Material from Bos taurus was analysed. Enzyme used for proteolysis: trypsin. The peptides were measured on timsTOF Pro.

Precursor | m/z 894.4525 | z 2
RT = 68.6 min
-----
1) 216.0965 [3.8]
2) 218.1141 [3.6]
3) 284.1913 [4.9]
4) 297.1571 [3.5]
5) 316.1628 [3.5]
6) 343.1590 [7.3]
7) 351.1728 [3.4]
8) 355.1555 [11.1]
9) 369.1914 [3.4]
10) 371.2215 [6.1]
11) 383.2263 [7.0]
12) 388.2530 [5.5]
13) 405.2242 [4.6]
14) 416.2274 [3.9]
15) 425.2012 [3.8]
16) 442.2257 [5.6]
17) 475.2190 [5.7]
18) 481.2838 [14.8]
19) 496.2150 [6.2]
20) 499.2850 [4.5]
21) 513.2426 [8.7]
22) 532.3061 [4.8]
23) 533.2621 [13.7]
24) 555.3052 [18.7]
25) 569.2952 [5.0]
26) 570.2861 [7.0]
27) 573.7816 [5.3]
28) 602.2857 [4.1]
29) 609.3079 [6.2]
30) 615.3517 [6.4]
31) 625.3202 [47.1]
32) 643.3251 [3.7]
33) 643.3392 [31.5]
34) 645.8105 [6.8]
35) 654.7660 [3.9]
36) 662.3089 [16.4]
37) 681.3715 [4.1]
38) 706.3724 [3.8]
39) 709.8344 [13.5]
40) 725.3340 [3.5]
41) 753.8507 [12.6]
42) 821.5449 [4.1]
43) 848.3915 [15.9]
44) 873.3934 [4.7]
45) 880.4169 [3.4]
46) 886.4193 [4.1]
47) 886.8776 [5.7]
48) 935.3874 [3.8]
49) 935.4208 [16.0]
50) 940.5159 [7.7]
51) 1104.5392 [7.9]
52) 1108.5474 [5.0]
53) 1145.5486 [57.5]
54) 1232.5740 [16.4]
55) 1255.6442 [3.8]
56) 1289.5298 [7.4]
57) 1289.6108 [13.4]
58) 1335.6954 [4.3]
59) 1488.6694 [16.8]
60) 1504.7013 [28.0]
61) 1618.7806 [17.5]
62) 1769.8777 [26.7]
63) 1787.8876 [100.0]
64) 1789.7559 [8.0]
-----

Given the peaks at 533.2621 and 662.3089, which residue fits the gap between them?
The residue mass of glutamate (E) is 129.0426, which matches the gap of 129.0468.

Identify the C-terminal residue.
R = arginine.

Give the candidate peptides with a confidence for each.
{"GLLSQGSPLSWEETQR": "confident"}

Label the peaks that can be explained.
ion	m/z
int SQ	216.0965
b3	284.1913
b4	371.2215
b5-H2O	481.2838
b5	499.2850
y4	533.2621
b7-H2O	625.3202
b7	643.3392
y5	662.3089
y6	848.3915
y7	935.4208
b10	940.5159
y9	1145.5486
y10	1232.5740
b12	1255.6442
y11	1289.6108
y13	1504.7013
precursor	1787.8876

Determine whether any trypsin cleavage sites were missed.
There are none.

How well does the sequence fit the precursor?
Using the theoretical m/z of 894.4498, one obtains an error of +3.1 ppm.

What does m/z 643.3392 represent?
m/z 643.3392 = b7; the first 7 residues (GLLSQGS), charge 1+.

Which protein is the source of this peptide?
Glutamate--cysteine ligase (GCLC, A0A3Q1MN33), residues 2 to 17.